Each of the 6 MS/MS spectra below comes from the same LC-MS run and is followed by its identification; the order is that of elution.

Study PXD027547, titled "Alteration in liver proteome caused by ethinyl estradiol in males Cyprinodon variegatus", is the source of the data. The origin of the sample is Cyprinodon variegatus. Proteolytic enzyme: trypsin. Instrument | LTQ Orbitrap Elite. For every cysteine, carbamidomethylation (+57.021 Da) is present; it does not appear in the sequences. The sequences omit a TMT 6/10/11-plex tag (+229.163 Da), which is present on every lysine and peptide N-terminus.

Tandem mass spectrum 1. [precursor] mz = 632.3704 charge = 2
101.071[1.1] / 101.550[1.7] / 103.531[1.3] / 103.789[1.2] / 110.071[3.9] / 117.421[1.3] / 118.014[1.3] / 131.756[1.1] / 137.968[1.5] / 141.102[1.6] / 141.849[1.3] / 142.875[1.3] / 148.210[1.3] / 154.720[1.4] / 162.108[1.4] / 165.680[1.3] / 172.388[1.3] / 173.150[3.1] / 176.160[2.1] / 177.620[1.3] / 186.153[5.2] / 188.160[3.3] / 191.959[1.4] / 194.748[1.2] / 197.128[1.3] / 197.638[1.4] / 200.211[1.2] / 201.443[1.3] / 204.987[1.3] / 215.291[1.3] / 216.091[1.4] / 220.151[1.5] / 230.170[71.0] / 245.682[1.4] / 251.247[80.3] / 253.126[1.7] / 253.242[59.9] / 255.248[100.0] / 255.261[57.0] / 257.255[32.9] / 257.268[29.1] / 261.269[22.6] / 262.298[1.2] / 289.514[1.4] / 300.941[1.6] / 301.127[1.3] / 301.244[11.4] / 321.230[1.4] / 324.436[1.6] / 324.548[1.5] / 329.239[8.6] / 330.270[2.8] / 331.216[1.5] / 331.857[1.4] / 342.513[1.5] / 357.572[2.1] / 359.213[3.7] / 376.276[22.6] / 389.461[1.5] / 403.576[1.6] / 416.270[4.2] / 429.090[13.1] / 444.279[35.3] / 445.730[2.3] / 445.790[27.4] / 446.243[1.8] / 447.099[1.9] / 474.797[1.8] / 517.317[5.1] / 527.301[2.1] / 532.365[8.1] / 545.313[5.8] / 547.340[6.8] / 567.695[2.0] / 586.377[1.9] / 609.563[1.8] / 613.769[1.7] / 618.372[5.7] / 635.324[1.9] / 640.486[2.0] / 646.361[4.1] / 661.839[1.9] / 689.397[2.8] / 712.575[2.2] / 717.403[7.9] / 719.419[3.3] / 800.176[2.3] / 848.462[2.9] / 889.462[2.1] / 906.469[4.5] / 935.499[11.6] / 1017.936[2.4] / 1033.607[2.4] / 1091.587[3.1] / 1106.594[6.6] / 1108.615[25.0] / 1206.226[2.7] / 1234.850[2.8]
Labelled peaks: 376.276 y1 +K, 547.340 y3 +GN, 618.372 y4 +A, 719.419 y5 +T, 848.462 y6 +E, 935.499 y7 +S, 329.239 b1 +V, 416.270 b2 +S, 545.313 b3 +E, 646.361 b4 +T, 717.403 b5 +A, 527.301 b3-18, 301.244 a1, 517.317 a3, 230.170 cleaved tag
Candidate peptides:
#1 VSETAGNK | 0.90
Chemical formula: C48[13C]8H96N12[15N]2O18

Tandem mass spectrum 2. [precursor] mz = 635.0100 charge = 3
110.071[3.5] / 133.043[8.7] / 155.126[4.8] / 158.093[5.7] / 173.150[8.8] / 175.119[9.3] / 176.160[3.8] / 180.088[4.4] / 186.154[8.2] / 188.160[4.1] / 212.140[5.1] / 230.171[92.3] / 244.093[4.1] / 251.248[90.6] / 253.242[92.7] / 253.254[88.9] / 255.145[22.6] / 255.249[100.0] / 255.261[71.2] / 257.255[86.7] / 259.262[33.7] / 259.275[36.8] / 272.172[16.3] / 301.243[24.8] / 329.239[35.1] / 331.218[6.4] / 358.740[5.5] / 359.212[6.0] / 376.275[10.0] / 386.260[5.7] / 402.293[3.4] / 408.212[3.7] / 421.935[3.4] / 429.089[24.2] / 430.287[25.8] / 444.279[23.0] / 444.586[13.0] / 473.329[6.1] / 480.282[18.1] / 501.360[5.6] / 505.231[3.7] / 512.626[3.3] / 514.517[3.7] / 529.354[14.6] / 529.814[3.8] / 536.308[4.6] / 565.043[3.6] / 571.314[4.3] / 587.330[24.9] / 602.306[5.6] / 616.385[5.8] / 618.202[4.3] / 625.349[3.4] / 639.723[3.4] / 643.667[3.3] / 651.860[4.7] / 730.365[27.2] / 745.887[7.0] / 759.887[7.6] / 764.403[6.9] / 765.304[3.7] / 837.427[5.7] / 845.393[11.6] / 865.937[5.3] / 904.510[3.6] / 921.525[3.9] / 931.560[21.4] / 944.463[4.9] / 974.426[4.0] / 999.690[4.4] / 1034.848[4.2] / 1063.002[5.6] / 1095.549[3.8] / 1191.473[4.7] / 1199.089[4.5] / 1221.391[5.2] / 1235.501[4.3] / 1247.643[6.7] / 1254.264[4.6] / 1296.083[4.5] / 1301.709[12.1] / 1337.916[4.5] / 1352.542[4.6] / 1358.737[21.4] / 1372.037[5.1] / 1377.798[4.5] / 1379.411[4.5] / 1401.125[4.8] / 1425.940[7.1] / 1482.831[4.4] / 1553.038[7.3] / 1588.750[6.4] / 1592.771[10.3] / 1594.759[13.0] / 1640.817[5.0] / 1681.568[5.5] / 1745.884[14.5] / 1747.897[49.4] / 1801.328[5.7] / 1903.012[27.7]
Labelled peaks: 175.119 y1 +R, 272.172 y2 +P, 602.306 y5 +GCI, 730.365 y6 +Q, 845.393 y7 +D, 944.463 y8 +V, 359.212 b1 +E, 358.740 b2(2+) +K, 480.282 b4(2+) +NE, 529.814 b5(2+) +V, 587.330 b6(2+) +D, 1301.709 b7 +Q, 1358.737 b8 +G, 759.887 b9(2+) +C, 158.093 y1-17, 255.145 y2-17, 764.403 y11-17(2+), 331.218 a1, 1903.012 precursor, 133.043 Imm-C(cam), 230.171 cleaved tag
Candidate peptides:
#1 EKNEVDQGCIPR | 0.90
Chemical formula: C74[13C]8H137N21[15N]2O26S

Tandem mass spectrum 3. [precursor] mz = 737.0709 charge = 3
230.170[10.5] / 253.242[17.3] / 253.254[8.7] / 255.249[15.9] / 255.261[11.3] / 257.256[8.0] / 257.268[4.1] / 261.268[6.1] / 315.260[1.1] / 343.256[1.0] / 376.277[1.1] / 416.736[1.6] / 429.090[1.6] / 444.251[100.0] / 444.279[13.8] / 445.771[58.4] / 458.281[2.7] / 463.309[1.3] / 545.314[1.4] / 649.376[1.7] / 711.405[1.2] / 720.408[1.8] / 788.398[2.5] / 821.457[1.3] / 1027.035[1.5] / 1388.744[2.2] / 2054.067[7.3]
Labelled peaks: 376.277 y1 +K, 463.309 y2 +S, 649.376 y4 +GE, 720.408 y5 +A, 821.457 y6 +T, 711.405 y9(2+) +KNE, 343.256 b1 +I, 458.281 b2 +D, 545.314 b3 +S, 788.398 b5 +QD, 1388.744 b8 +KNE, 315.260 a1, 230.170 cleaved tag
Candidate peptides:
#1 IDSQDKNETAGESK | 0.90
Chemical formula: C84[13C]12H160N21[15N]3O34

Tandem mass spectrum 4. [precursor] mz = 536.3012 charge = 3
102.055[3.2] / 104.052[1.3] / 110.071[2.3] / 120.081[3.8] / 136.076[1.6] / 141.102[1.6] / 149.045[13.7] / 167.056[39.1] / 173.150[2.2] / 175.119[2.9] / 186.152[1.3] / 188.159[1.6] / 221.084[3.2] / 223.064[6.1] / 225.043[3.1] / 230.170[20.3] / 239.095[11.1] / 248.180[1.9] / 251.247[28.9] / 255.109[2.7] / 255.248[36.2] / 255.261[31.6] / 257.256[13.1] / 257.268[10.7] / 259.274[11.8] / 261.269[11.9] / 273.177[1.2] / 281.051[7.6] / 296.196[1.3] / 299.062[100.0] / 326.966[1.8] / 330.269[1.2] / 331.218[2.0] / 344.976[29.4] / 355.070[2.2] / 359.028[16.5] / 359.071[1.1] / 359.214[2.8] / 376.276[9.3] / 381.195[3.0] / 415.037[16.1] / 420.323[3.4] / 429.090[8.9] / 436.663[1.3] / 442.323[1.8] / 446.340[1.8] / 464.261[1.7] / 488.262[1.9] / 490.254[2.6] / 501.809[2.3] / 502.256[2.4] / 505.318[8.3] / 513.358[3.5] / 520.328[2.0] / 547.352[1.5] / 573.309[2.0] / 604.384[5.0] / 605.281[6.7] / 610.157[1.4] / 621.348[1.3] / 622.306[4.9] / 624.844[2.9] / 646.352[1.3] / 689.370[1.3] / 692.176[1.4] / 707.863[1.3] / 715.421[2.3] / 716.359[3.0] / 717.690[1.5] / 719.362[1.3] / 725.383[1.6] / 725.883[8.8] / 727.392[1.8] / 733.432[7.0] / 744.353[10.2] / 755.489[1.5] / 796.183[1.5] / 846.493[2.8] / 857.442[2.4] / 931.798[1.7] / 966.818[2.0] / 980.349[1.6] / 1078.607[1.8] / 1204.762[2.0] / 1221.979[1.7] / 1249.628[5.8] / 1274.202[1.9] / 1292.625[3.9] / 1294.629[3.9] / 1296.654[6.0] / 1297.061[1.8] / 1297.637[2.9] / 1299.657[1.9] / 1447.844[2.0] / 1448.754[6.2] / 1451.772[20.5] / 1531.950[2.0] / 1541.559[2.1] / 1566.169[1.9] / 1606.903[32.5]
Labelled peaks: 376.276 y1 +K, 505.318 y2 +E, 604.384 y3 +V, 733.432 y4 +E, 501.809 y6(2+) +RL, 624.844 y8(2+) +MD, 359.214 b1 +E, 490.254 b2 +M, 605.281 b3 +D, 381.195 b4(2+) +R, 502.256 b6(2+) +LE, 715.421 y4-18, 744.353 b4-17, 857.442 b5-17, 331.218 a1, 102.055 Imm-E, 104.052 Imm-M, 230.170 cleaved tag
Candidate peptides:
#1 EMDRLEVEK | 0.90
Chemical formula: C63[13C]8H121N15[15N]2O22S

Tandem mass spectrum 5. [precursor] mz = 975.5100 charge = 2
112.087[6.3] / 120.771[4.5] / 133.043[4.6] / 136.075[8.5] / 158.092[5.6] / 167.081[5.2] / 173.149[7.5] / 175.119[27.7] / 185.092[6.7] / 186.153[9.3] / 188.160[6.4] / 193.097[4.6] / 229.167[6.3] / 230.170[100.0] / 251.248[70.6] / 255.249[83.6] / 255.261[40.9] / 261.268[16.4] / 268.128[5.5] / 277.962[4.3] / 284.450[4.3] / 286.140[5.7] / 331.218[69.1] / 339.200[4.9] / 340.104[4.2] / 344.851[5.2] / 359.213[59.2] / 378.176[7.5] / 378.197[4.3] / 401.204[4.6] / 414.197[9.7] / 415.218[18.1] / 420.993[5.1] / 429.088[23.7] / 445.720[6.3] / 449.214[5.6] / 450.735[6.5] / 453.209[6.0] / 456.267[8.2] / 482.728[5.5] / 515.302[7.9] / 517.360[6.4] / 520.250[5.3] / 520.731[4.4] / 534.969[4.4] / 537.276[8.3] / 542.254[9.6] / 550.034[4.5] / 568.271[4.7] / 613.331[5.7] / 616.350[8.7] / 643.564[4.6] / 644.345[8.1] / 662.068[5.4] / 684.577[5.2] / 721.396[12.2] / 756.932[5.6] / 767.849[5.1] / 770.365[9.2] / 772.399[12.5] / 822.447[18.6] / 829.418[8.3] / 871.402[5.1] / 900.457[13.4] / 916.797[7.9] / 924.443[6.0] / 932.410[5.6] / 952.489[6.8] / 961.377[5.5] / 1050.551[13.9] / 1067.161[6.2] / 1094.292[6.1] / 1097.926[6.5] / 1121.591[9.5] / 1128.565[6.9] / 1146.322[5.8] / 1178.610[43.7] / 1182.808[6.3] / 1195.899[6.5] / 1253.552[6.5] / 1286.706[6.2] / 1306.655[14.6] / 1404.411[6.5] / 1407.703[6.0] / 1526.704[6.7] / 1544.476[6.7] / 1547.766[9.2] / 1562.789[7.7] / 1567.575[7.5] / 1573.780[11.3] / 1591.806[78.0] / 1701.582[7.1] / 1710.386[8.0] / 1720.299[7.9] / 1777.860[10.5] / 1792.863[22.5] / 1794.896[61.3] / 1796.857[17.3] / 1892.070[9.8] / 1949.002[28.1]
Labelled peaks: 175.119 y1 +R, 537.276 y5, 721.396 y7 +AI, 822.447 y8 +T, 1050.551 y10 +VE, 1121.591 y11 +A, 1178.610 y12 +G, 1306.655 y13 +Q, 1407.703 y14 +T, 1591.806 y16 +PS, 359.213 b1 +E, 456.267 b2 +P, 644.345 b4 +ST, 772.399 b5 +Q, 829.418 b6 +G, 900.457 b7 +A, 1128.565 b9 +VE, 158.092 y1-17, 378.176 y3-17, 449.214 y4-17, 520.250 y5-17, 1573.780 y16-18, 331.218 a1, 515.302 a3, 616.350 a4, 268.128 int(PST-18), 286.140 int(PST), 401.204 int(AVET), 414.197 int(PSTQ), 415.218 int(ETAI), 542.254 int(PSTQGA), 112.087 Imm-R-17, 136.075 Imm-Y, 230.170 cleaved tag
Candidate peptides:
#1 EPSTQGAVETAIAAGYR | 0.99
Chemical formula: C81[13C]4H137N22[15N]O29

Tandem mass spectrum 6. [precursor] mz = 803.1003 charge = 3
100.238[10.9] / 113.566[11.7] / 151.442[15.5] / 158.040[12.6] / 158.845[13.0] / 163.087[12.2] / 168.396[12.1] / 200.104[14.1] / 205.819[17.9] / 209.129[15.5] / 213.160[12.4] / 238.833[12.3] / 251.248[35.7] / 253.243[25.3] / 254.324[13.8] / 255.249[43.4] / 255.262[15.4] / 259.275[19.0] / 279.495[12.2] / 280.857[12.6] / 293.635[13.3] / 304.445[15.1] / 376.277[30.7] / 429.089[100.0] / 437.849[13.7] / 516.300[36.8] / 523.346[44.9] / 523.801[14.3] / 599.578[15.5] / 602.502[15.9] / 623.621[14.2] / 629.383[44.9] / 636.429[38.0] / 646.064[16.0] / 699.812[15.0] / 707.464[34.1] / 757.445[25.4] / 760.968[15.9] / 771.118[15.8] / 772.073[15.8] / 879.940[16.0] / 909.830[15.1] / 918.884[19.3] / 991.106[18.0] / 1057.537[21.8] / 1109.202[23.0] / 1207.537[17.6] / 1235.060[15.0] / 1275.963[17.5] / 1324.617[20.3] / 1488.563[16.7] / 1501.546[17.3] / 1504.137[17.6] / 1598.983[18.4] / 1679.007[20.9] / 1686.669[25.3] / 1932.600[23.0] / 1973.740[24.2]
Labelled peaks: 376.277 y1 +K, 523.346 y2 +F, 636.429 y3 +L, 707.464 y4 +A, 516.300 b3 +QTG, 629.383 b4 +I, 757.445 b5 +Q
Candidate peptides:
#1 QTGIQEGNIESDAQALFK | 0.90
Chemical formula: C99[13C]8H173N25[15N]2O35